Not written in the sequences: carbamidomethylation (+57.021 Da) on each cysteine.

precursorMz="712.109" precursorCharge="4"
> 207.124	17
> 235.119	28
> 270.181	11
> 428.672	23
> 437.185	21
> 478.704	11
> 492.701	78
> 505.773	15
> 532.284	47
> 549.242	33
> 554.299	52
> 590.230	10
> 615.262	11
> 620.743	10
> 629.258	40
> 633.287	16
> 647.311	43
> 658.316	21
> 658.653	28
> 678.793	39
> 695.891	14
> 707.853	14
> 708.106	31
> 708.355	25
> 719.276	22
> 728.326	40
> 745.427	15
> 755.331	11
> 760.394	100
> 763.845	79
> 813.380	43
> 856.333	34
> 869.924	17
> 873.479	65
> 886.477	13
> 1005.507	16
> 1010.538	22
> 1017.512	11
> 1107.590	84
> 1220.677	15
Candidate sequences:
1) [+43.0058]-RTCEEHQLCVVAVLPHILDTGAAGR | 0.99
Mods: carbamylation on the N-terminus
Chemical formula: C119H197N39O38S2
Monoisotopic mass: 2844.4123 Da
Bonds covered: 16 of 24
Source protein: Protein disulfide-isomerase A6 (PDIA6, Q15084)
Location: 289-313
Taxon: Homo sapiens
Neutral mass: 2844.407 Da
Order taken from the database: R1-E4, T20-R25
Annotation:
532.284: y6
647.311: y7
760.394: y8
873.479: y9
1010.538: y10
505.773: y10^2
1107.590: y11
554.299: y11^2
1220.677: y12
695.891: y14^2
745.427: y15^2
590.230: b4
719.276: b5
856.333: b6
428.672: b6^2
492.701: b7^2
549.242: b8^2
629.258: b9^2
678.793: b10^2
728.326: b11^2
763.845: b12^2
813.380: b13^2
869.924: b14^2
658.316: b16^3
620.743: b9-NH3^2
755.331: b12-NH3^2
707.853: p-NH3^4
207.124: PH-CO internal
235.119: PH internal
270.181: VVA internal
658.653: b16^3 M+1
708.106: p-NH3^4 M+1
708.355: p-NH3^4 M+2

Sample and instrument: The material is from Homo sapiens. The proteins were cleaved with trypsin. Fragmentation | HCD.